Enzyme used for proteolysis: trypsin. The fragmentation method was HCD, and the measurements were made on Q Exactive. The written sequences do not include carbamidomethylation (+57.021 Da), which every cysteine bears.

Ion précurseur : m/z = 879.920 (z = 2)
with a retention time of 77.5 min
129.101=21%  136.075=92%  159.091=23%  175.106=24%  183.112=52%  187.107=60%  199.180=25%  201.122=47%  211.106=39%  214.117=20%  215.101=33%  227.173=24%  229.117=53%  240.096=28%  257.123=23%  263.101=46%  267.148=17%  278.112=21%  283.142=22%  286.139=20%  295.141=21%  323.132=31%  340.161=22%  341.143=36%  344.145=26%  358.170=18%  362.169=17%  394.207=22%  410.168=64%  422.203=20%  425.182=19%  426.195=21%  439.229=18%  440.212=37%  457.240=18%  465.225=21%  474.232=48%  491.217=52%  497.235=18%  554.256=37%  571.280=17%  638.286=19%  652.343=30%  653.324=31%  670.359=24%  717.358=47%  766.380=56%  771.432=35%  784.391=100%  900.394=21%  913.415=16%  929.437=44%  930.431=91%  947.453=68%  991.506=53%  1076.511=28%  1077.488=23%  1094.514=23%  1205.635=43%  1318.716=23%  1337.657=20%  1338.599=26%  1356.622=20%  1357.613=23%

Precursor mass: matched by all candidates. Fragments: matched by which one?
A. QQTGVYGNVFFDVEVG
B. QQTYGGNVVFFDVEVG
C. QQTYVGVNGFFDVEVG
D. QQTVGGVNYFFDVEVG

(D)

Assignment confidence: secure
Labelled peaks: Y immonium 136.075, y2 175.106, TV-H2O internal 183.112, DV-CO internal 187.107, TV internal 201.122, VE-H2O internal 211.106, VN internal 214.117, DV internal 215.101, VE internal 229.117, b2-NH3 240.096, b2 257.123, FD internal 263.101, FF-CO internal 267.148, NY internal 278.112, y3-H2O 286.139, FF internal 295.141, b3-H2O 340.161, b3-NH3 341.143, DVE internal 344.145, b3 358.170, FDV internal 362.169, FFD internal 410.168, NYF internal 425.182, b4-H2O 439.229, b4-NH3 440.212, b4 457.240, b5-NH3 497.235, b6-NH3 554.256, b6 571.280, b7-H2O 652.343, b7-NH3 653.324, b7 670.359, b8-H2O 766.380, b8 784.391, b9-H2O 929.437, b9-NH3 930.431, b9 947.453, b10-H2O 1076.511, b10-NH3 1077.488, b10 1094.514, b12-H2O 1338.599, b12 1356.622